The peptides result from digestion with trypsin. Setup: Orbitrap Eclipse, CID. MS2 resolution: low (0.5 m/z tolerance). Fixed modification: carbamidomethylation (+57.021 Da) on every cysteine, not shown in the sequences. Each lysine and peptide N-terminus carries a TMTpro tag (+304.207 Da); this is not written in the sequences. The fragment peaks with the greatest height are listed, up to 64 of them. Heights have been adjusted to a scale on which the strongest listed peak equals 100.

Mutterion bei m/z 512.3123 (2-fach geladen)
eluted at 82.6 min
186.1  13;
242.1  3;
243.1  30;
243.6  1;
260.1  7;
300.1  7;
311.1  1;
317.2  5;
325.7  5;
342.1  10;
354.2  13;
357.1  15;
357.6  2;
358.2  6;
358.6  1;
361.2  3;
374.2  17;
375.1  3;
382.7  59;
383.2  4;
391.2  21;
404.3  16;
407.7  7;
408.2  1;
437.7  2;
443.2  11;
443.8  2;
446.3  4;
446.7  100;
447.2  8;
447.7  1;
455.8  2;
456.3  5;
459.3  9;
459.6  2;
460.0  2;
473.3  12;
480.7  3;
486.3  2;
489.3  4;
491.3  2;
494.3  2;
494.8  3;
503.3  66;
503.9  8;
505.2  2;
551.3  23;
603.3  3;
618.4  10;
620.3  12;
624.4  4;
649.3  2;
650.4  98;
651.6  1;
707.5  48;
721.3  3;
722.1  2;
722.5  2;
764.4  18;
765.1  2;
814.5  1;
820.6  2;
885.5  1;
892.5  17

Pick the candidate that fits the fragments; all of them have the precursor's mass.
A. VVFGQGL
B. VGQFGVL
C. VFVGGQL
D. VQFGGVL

(C)
The b and y ions that match come to 8 for A, 3 for B, 11 for C and 3 for D.

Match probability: 99%
Assigned peaks: b3+ 650.4 | parent-H2O++ 503.3 | b4+ 707.5 | y2-NH3+ 243.1 | b2+ 551.3 | b5+ 764.4 | b6+ 892.5 | y4+ 374.2 | b1+ 404.3 | y4-NH3+ 357.1 | y5+ 473.3 | y6+ 620.3 | y3-NH3+ 300.1 | y2+ 260.1 | y3+ 317.2 | y5-NH3+ 456.3 | y4+ iso1 375.1 | y6-NH3+ 603.3 | y2-H2O+ 242.1